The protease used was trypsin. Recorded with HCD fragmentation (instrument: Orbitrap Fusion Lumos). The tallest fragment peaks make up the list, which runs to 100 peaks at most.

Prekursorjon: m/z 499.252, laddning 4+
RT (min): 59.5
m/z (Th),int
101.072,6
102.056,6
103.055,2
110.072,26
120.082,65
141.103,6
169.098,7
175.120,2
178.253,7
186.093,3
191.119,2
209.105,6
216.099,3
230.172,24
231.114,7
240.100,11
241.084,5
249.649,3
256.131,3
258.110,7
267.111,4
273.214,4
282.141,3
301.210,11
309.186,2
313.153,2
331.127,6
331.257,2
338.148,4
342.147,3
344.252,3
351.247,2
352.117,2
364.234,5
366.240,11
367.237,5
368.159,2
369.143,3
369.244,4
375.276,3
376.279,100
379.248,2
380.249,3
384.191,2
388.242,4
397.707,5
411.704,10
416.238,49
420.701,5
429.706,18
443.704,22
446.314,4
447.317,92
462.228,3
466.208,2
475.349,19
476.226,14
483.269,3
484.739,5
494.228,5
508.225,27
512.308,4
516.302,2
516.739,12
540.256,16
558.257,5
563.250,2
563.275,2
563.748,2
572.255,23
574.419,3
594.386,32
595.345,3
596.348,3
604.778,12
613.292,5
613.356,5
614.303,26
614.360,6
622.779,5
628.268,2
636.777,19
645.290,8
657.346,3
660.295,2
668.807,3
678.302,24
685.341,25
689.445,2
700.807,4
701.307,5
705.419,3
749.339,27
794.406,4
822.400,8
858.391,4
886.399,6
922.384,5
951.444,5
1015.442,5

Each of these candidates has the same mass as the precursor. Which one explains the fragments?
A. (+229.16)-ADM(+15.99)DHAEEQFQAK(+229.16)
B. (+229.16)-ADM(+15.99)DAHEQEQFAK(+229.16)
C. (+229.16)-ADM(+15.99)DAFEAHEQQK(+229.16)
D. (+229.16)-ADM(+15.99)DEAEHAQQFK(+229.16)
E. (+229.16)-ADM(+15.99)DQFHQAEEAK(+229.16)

Candidate B, (+229.16)-ADM(+15.99)DAHEQEQFAK(+229.16). Matched b and y ions: 11 for A, 15 for B, 6 for C, 5 for D and 7 for E.

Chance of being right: 99%
Matched peaks: imm. Q = 101.072; imm. E = 102.056; imm. H = 110.072; imm. F = 120.082; internal AH = 209.105; whole tag = 230.172; internal EQ-H2O = 240.100; internal EQ = 258.110; internal HE = 267.111; a1 = 273.214; b1 = 301.210; internal AHE = 338.148; y1 = 376.279; a2 = 388.242; b2 = 416.238; b6(2+) = 443.704; y2 = 447.317; internal AHEQ = 466.208; b7(2+) = 508.225; b8-H2O(2+) = 563.250; b3 = 563.275; b8-H2O(2+) 13C = 563.748; b8(2+) = 572.255; y3 = 594.386; b4-CH4SO = 614.303; b9-NH3(2+) = 628.268; b9(2+) = 636.777; b4-H2O = 660.295; b4 = 678.302; b5-CH4SO = 685.341; b10(2+) = 700.807; b10(2+) 13C = 701.307; y4-NH3 = 705.419; b5 = 749.339; b6-CH4SO = 822.400; b6 = 886.399; b7-CH4SO = 951.444; b7 = 1015.442